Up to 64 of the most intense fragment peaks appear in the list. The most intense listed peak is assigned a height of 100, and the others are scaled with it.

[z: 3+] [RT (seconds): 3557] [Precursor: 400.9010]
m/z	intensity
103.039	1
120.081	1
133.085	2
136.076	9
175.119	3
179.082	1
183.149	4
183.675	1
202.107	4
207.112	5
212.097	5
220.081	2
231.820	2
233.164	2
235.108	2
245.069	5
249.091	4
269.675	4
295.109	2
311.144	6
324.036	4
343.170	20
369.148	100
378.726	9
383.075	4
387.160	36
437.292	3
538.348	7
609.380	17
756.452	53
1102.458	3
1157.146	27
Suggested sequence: YAPLFAHLLR (99%)
Error: -0.3 ppm | Explained intensity: 31% | Backbone bonds with an ion: 5 of 9 | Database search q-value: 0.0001 | From protein: Translation initiation factor eIF2B subunit epsilon (CHLRE_12g502200v5, A0A2K3D371) | Species: Chlamydomonas reinhardtii | Observed mass: 1199.681 Da | Order taken from the database: Y1-A2, P3-L4, H7-L9
Peak annotations: y1 = 175.119, y4 = 538.348, y4^2+ = 269.675, y5 = 609.380, y6 = 756.452, y6^2+ = 378.726, b2 = 235.108, a2 = 207.112, imm F = 120.081, imm Y = 136.076

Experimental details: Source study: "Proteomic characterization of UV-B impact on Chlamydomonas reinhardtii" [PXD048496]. Species sampled: Chlamydomonas reinhardtii. The sample: material: cells, membrane-enriched pellet; treatment: control (UV-B blocked); time: 16 h; medium: High Salt Medium. Proteolytic enzyme: trypsin. Acquisition was done on Q Exactive HF.